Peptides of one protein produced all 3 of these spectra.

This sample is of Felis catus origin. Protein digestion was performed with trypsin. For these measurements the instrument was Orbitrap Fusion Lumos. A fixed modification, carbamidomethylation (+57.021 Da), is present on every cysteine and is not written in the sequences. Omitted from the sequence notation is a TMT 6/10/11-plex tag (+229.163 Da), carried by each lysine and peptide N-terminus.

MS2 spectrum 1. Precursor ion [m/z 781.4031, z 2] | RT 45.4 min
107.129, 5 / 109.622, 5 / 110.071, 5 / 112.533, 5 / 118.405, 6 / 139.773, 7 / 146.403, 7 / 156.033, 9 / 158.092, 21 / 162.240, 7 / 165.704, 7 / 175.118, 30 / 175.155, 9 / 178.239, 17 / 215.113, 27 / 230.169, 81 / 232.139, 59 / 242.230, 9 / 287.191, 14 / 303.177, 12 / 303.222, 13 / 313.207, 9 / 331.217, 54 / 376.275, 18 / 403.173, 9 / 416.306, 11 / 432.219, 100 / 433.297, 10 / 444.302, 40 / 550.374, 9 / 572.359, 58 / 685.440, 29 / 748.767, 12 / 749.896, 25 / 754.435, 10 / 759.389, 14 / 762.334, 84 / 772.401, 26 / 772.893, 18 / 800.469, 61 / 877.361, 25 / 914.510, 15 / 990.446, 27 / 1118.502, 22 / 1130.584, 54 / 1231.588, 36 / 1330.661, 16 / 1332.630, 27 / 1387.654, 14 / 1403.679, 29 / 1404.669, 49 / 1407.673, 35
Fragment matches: [(175.118, "y1 +R"), (232.139, "y2 +G"), (432.219, "y4 +AE"), (762.334, "y7 +NTD"), (877.361, "y8 +D"), (990.446, "y9 +I"), (1118.502, "y10 +Q"), (1231.588, "y11 +I"), (331.217, "b1 +T"), (444.302, "b2 +I"), (572.359, "b3 +Q"), (685.440, "b4 +I"), (800.469, "b5 +D"), (914.510, "b6 +N"), (1130.584, "b8 +TD"), (1330.661, "b10 +AE"), (158.092, "y1-17"), (215.113, "y2-17"), (303.222, "a1"), (416.306, "a2"), (772.401, "precursor-18^2"), (772.893, "precursor-17^2"), (230.169, "intact tag")]
Plausible peptides:
#1 TIQIDNTDAEGR: high, 99%

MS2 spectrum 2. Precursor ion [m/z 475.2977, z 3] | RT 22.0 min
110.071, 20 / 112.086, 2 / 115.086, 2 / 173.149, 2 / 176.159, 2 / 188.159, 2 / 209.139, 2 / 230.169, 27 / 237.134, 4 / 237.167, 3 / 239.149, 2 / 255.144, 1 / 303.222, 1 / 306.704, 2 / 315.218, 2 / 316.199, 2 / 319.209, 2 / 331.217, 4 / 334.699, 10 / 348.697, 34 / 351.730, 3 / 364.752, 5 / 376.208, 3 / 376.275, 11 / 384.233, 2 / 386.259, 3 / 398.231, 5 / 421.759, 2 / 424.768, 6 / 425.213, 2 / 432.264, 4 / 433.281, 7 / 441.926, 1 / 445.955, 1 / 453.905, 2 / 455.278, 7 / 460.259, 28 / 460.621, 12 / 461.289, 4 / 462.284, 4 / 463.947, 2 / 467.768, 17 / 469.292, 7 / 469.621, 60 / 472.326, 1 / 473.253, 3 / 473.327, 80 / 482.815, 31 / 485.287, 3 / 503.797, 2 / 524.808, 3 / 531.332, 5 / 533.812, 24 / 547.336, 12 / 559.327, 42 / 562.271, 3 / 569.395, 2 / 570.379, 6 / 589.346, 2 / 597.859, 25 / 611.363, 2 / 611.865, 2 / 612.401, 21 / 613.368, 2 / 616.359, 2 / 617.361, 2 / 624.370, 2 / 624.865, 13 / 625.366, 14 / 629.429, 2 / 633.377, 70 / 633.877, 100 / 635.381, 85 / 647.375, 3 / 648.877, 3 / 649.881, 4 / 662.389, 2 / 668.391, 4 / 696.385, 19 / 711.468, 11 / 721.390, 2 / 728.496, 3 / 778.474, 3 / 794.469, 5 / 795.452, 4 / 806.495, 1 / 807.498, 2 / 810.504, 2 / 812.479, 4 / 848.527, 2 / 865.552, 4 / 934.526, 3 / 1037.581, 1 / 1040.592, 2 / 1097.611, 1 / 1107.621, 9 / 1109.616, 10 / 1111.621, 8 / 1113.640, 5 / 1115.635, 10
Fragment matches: [(376.275, "y1 +K"), (473.327, "y2 +P"), (237.167, "y2^2"), (629.429, "y3 +R"), (315.218, "y3^2"), (728.496, "y4 +V"), (364.752, "y4^2"), (865.552, "y5 +H"), (433.281, "y5^2"), (482.815, "y6^2 +V"), (547.336, "y7^2 +E"), (331.217, "b1 +T"), (460.259, "b2 +E"), (559.327, "b3 +V"), (696.385, "b4 +H"), (348.697, "b4^2"), (795.452, "b5 +V"), (398.231, "b5^2"), (524.808, "b7^2 +RP"), (612.401, "y3-17"), (306.704, "y3-17^2"), (711.468, "y4-17"), (848.527, "y5-17"), (424.768, "y5-17^2"), (934.526, "b6-17"), (467.768, "b6-17^2"), (303.222, "a1"), (432.264, "a2"), (531.332, "a3"), (668.391, "a4"), (469.292, "precursor-18^3"), (469.621, "precursor-17^3"), (209.139, "VH-28 internal"), (237.134, "VH internal"), (110.071, "imm. H"), (112.086, "imm. R-17"), (230.169, "intact tag")]
Plausible peptides:
#1 TEVHVRPK: high, 99%

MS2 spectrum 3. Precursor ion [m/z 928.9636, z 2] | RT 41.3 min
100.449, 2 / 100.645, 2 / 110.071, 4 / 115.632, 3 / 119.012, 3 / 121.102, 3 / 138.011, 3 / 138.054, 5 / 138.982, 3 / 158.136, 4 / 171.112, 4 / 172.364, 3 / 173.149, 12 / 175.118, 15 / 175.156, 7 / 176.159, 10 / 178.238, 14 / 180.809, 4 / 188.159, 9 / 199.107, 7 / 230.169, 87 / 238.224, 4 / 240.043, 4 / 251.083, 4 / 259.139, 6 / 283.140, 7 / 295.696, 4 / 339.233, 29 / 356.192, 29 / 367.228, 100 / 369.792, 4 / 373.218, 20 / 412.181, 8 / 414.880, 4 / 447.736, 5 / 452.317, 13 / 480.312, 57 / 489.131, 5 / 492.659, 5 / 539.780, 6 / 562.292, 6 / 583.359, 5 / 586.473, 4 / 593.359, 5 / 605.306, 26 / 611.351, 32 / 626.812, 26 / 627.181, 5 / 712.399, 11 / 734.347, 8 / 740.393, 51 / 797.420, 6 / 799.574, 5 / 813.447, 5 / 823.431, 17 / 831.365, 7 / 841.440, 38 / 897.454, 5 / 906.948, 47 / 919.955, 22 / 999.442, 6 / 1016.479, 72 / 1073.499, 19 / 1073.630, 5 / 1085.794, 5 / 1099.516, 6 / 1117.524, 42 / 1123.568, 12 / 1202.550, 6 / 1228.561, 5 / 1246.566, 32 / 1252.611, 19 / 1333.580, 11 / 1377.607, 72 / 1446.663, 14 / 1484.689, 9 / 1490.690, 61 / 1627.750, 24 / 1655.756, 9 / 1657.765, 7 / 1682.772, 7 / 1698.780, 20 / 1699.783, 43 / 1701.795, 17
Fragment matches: [(175.118, "y1 +R"), (373.218, "y3 +PT"), (605.306, "y5 +MT"), (734.347, "y6 +E"), (1016.479, "y9 +PAN"), (1117.524, "y10 +T"), (1246.566, "y11 +E"), (1377.607, "y12 +M"), (1490.690, "y13 +L"), (367.228, "b1 +H"), (480.312, "b2 +L"), (611.351, "b3 +M"), (740.393, "b4 +E"), (841.440, "b5 +T"), (1123.568, "b8 +PAN"), (562.292, "b8^2"), (1252.611, "b9 +E"), (626.812, "b9^2"), (1484.689, "b11 +MT"), (259.139, "y2-17"), (356.192, "y3-17"), (831.365, "y7-17"), (1099.516, "y10-18"), (1228.561, "y11-18"), (823.431, "b5-18"), (339.233, "a1"), (452.317, "a2"), (583.359, "a3"), (712.399, "a4"), (813.447, "a5"), (919.955, "precursor-18^2"), (171.112, "TP-28 internal"), (199.107, "TP internal"), (283.140, "PAN internal"), (412.181, "PANE internal"), (110.071, "imm. H"), (230.169, "intact tag")]
Plausible peptides:
#1 HLMETPANEMTPTR: high, 99%

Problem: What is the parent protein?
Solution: Cytosol aminopeptidase (LAP3, A0ABI7ZES9).

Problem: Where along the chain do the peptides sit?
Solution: HLMETPANEMTPTR (219-232), TEVHVRPK (248-255), TIQIDNTDAEGR (375-386).

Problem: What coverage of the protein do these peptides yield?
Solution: 34 of 537 amino acid residues (6%).